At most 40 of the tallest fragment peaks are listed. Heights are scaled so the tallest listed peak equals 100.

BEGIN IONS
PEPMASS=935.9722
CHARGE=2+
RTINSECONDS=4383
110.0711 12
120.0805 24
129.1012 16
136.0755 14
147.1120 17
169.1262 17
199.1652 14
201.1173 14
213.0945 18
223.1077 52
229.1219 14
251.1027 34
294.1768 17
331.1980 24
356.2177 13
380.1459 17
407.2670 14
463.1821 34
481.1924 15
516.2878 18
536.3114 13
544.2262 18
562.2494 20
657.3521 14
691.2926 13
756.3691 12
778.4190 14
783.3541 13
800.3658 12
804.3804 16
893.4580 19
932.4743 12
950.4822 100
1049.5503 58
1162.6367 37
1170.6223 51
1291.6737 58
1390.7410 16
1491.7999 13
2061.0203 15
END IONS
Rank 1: SYETVELVGDELELFK
P(correct): 99%
Precursor mass error: +2.7 ppm
Intensity explained: 71%
Bonds covered: 13 of 15
Residues whose order the peaks leave open: S1-Y2, E11-L12
Assigned peaks: y1 = 147.1120, y2 = 294.1768, y3 = 407.2670, y4 = 536.3114, y6 = 778.4190, y7 = 893.4580, y8 = 950.4822, y9 = 1049.5503, y10 = 1162.6367, y11 = 1291.6737, y12 = 1390.7410, y13 = 1491.7999, b2 = 251.1027, b3 = 380.1459, b4 = 481.1924, y1-H2O = 129.1012, y8-H2O = 932.4743, b4-H2O = 463.1821, b5-H2O = 562.2494, b6-H2O = 691.2926, b7-H2O = 804.3804, a2 = 223.1077, LEL internal = 356.2177, imm(F) = 120.0805, imm(Y) = 136.0755

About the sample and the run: Peptides were produced with trypsin as the protease.